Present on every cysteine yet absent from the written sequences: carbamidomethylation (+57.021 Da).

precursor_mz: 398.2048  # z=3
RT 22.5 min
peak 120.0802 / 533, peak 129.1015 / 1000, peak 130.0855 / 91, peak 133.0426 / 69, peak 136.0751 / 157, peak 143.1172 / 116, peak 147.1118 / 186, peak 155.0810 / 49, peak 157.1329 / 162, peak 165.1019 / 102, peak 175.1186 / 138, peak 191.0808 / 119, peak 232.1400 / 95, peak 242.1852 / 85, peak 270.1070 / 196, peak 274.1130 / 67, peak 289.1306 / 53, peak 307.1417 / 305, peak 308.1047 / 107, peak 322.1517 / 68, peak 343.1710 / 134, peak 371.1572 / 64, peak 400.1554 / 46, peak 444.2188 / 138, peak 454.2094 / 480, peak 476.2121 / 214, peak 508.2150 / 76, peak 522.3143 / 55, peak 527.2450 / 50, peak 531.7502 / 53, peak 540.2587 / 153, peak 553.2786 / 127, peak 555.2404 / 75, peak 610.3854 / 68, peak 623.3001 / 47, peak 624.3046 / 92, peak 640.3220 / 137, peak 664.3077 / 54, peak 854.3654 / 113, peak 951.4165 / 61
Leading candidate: LKPGDEVFCK
Match confidence: 99%
Alternatives: n/a
Modifications: only the fixed ones
Molecular formula: C53H85N13O16S
Precursor mass error: -2.7 ppm
Explained intensity: 69%
Bond coverage: 7 of 9
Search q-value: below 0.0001
Source protein: NADPH-dependent diflavin oxidoreductase 1 (fre-1, M1ZMI3)
Protein's organism: Caenorhabditis elegans
Observed mass: 1191.593 Da
Residues whose order the peaks leave open: G4-E6
Ion assignments:
peak 120.0802 / 533 "immonium F", peak 129.1015 / 1000 "y1-H2O", peak 130.0855 / 91 "y1-NH3", peak 133.0426 / 69 "immonium C(cam)", peak 136.0751 / 157 "n/a", peak 143.1172 / 116 "n/a", peak 147.1118 / 186 "y1", peak 155.0810 / 49 "int. PG", peak 157.1329 / 162 "n/a", peak 165.1019 / 102 "n/a", peak 175.1186 / 138 "n/a", peak 191.0808 / 119 "n/a", peak 232.1400 / 95 "n/a", peak 242.1852 / 85 "b2", peak 270.1070 / 196 "int. PGD", peak 274.1130 / 67 "n/a", peak 289.1306 / 53 "y2-H2O", peak 307.1417 / 305 "y2", peak 308.1047 / 107 "int. FC", peak 322.1517 / 68 "n/a", peak 343.1710 / 134 "n/a", peak 371.1572 / 64 "n/a", peak 400.1554 / 46 "n/a", peak 444.2188 / 138 "n/a", peak 454.2094 / 480 "y3", peak 476.2121 / 214 "y8++", peak 508.2150 / 76 "n/a", peak 522.3143 / 55 "n/a", peak 527.2450 / 50 "n/a", peak 531.7502 / 53 "y9-NH3++", peak 540.2587 / 153 "y9++", peak 553.2786 / 127 "y4", peak 555.2404 / 75 "n/a", peak 610.3854 / 68 "n/a", peak 623.3001 / 47 "b6-NH3", peak 624.3046 / 92 "n/a", peak 640.3220 / 137 "b6", peak 664.3077 / 54 "y5-H2O", peak 854.3654 / 113 "y7", peak 951.4165 / 61 "y8"

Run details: The biological material was derived from Caenorhabditis elegans. Conditions of this sample: material: embryos; treatment: heat stress (26 °C); extract: GFP-Trap immunoprecipitation. The protein sample was treated with trypsin for digestion. Measured on Orbitrap Exploris 480 (HCD).